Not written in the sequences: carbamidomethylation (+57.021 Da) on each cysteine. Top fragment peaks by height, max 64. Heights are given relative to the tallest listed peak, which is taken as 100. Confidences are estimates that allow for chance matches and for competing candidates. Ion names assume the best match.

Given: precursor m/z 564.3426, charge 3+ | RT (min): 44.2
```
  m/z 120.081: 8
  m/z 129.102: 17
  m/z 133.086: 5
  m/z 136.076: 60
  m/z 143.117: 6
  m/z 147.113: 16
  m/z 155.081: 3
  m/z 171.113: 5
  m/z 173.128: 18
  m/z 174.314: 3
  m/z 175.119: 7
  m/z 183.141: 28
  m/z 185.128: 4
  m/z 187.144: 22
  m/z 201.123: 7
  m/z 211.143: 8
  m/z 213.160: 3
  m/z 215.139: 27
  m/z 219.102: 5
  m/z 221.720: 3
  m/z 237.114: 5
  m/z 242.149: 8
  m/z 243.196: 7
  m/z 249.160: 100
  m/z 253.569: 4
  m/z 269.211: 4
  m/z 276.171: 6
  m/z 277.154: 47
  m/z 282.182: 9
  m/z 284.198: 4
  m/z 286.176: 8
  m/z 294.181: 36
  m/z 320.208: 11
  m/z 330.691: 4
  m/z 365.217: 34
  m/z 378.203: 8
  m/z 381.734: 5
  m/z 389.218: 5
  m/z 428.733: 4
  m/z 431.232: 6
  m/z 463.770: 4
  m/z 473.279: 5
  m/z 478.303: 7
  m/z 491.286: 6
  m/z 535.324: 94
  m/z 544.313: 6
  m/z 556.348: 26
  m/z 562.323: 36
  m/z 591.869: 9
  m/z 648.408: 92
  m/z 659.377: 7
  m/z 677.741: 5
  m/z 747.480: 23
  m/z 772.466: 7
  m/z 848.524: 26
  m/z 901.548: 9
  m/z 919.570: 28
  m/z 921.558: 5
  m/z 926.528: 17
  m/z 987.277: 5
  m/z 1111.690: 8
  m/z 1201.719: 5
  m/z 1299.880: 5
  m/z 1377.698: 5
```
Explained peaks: 147.113 is y1 +K, 294.181 is y2 +F, 365.217 is y3 +A, 478.303 is y4 +L, 535.324 is y5 +G, 648.408 is y6 +L, 747.480 is y7 +V, 848.524 is y8 +T, 919.570 is y9 +A, 277.154 is b2 +YI, 378.203 is b3 +T, 491.286 is b4 +L, 562.323 is b5 +A, 659.377 is b6 +P, 772.466 is b7 +I, 129.102 is y1-H2O, 276.171 is y2-H2O, 901.548 is y9-H2O, 1111.690 is y11-H2O, 556.348 is y11-H2O 2+, 591.869 is y12-H2O 2+, 473.279 is b4-H2O, 544.313 is b5-H2O, 926.528 is b9-H2O, 249.160 is a2, 143.117 is internal LG-CO, 171.113 is internal LG, 173.128 is internal TV-CO, 185.128 is internal LA, 187.144 is internal IT-CO, 201.123 is internal TV, 211.143 is internal PI, 213.160 is internal VL, 215.139 is internal IT, 242.149 is internal GLA, 282.182 is internal LAP, 284.198 is internal LGL, 286.176 is internal TLA, 389.218 is internal GLAF, 120.081 is F immonium, 136.076 is Y immonium
Top hit: YITLAPIATVLGLAFK 99%
PTMs: none; Calculated monoisotopic mass: 1690.0069 Da; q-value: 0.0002; Protein match: Acyl-coenzyme A dehydrogenase (fadE, Q8X7R2); Position in protein: 279-294; Protein's organism: Escherichia coli; Measured neutral mass: 1690.006 Da; Order not fixed by the main ion series: Y1-I2

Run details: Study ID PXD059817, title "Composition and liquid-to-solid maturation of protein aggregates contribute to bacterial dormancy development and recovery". Sample from Escherichia coli. Sample details: material: cells; extract: insoluble protein aggregates (detergent-washed pellet). Cleavage enzyme: trypsin. Acquisition was done on Q Exactive HF.